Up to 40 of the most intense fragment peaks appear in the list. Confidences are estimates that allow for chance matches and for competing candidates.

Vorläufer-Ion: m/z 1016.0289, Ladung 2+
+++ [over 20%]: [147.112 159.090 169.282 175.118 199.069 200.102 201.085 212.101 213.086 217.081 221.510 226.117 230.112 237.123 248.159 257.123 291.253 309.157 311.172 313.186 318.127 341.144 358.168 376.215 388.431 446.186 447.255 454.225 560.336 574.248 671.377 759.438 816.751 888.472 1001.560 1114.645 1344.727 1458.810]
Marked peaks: 147.11 [y1], 248.16 [y2], 376.22 [y3], 447.26 [y4], 560.34 [y5], 759.44 [y7], 888.47 [y8], 1001.56 [y9], 1114.65 [y10], 1344.73 [y12], 217.08 [b2], 318.13 [b3], 446.19 [b4], 574.25 [b5], 671.38 [y6-NH3], 199.07 [b2-H2O], 200.10 [internal AQ], 201.09 [internal EA], 212.10 [internal TQ-H2O], 230.11 [internal TQ], 257.12 [internal QQ], 313.19 [internal AQL], 358.17 [internal TQQ]
Possible sequences:
#1 SETQQLTELLEAQLAQTK (0.99)
Modified residues: none
Formula: C86H147N23O33
Theoretical neutral mass: 2030.0532 Da
Precursor mass error: -4.9 ppm
Bonds covered: 14 of 17
Source protein: Lipoprotein (NITMOv2_3711, A0A0K2GGL1)
Protein's organism: Nitrospira moscoviensis

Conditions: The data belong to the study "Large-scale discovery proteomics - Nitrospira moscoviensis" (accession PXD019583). The origin of the sample is Nitrospira moscoviensis. Conditions of this sample: run type: fraction series; strain: M-1; genome: NZ_CP011801.1; material: cells; medium: NOB mineral salts medium with nitrite; setting: membrane bioreactor, steady state; extract: soluble protein fraction, high pH reversed-phase fractionated; fraction: high pH fraction 6. The digesting enzyme was trypsin. Measured on Q Exactive.